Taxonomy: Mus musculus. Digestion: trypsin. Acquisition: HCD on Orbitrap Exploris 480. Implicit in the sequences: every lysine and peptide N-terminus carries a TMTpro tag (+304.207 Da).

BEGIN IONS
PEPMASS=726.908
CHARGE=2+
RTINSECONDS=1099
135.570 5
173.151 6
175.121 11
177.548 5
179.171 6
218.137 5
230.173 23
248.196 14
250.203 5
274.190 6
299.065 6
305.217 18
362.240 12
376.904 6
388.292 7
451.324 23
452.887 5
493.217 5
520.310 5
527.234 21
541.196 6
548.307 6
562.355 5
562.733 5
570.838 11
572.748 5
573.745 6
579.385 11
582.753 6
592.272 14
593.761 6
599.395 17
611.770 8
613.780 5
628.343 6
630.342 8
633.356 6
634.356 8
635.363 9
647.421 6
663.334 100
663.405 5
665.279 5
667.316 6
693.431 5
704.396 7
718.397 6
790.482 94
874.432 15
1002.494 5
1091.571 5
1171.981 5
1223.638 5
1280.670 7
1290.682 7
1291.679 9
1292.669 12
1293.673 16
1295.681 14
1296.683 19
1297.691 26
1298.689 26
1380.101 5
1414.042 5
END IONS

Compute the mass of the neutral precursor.
1451.801 Da; that is (m/z − 1.00728) times 2.

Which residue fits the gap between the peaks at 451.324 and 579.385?
Here the gap is 128.061, a match for glutamine (Q) with its residue mass of 128.059.

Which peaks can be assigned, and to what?
m/z 451.324: y1+ +K
m/z 579.385: y2+ +Q
m/z 693.431: y3+ +N
m/z 790.482: y4+ +P
m/z 1091.571: y7+ +GED
m/z 362.240: b1+ +G
m/z 548.307: b3+ +GE
m/z 663.334: b4+ +D
m/z 874.432: b6+ +PN
m/z 1002.494: b7+ +Q
m/z 562.355: y2-NH3+
m/z 520.310: a3+
m/z 718.397: parent-NH3++
m/z 305.217: intact tag

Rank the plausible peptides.
GGEDPNQK
Confidence in the match: confident, 99%

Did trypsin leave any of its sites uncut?
Zero missed sites.

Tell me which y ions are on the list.
y1, y2, y3, y4 and y7.

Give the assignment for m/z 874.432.
Identity of m/z 874.432: b6+ - the first 6 residues (GGEDPN), charge 1+.

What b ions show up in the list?
b1, b3, b4, b6 and b7.